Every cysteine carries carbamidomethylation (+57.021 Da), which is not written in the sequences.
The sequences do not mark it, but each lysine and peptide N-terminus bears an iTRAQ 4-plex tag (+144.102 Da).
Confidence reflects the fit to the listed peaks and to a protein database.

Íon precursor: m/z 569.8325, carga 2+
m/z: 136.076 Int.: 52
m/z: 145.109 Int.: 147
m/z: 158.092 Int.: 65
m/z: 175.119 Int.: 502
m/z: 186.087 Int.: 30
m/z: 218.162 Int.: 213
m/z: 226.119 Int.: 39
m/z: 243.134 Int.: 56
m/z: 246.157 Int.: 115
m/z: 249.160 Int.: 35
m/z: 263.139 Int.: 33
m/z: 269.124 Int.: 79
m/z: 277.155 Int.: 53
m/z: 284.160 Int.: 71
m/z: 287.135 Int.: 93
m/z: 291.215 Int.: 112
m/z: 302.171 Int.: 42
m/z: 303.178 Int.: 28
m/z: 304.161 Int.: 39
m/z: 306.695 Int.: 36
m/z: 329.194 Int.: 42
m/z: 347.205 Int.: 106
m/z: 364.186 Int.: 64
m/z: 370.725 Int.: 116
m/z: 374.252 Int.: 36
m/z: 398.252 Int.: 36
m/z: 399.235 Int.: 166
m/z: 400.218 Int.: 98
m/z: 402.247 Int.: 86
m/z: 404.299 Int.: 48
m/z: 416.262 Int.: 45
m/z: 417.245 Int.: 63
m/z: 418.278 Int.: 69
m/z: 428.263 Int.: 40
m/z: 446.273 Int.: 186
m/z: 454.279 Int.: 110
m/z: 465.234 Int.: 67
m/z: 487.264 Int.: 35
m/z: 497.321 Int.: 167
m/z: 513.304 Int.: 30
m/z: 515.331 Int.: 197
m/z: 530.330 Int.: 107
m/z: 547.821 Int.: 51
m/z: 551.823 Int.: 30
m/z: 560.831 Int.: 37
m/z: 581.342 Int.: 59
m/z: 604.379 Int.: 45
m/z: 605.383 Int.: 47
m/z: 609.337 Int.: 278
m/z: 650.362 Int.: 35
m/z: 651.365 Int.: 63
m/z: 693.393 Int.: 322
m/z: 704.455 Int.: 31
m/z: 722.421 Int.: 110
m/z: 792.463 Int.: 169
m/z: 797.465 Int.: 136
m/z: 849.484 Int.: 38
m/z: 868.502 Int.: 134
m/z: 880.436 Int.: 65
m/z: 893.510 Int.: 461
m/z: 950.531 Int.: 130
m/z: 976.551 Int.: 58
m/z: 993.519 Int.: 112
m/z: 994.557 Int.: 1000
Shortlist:
- TTVYILER [99%]
Modified residues: only the fixed ones; Elemental formula: C49[13C]3H87N12[15N]O15; Calculated mass: 1137.6516 Da; Matched intensity: 53%; Bonds covered: 7 of 7; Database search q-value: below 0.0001; Protein's organism: Mus musculus; Observed mass: 1137.650 Da
Matched peaks:
  175.119 y1
  893.510 y7
  693.393 y5
  609.337 b4
  218.162 a1
  446.273 b3
  792.463 y6
  399.235 y3-H2O
  145.109 intact tag
  246.157 b1
  722.421 b5
  530.330 y4
  347.205 b2
  400.218 y3-NH3
  287.135 y2-NH3
  418.278 a3
  158.092 y1-NH3
  364.186 internal TVY
  417.245 y3
  581.342 a4
  243.134 internal LE
  277.155 internal YI
  136.076 immonium Y
  329.194 b2-H2O
  428.263 b3-H2O
  304.161 y2
  560.831 parent-H2O^2
  249.160 internal YI-CO
  263.139 internal VY
  513.304 y4-NH3

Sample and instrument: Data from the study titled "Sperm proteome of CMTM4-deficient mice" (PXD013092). Organism of origin: Mus musculus. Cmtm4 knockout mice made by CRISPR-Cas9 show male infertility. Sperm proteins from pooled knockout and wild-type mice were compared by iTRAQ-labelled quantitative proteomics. Sample conditions: material: sperm; itraq mix: Cmtm4 knockout and wild type. enzyme=trypsin. The peptides were measured on Q Exactive.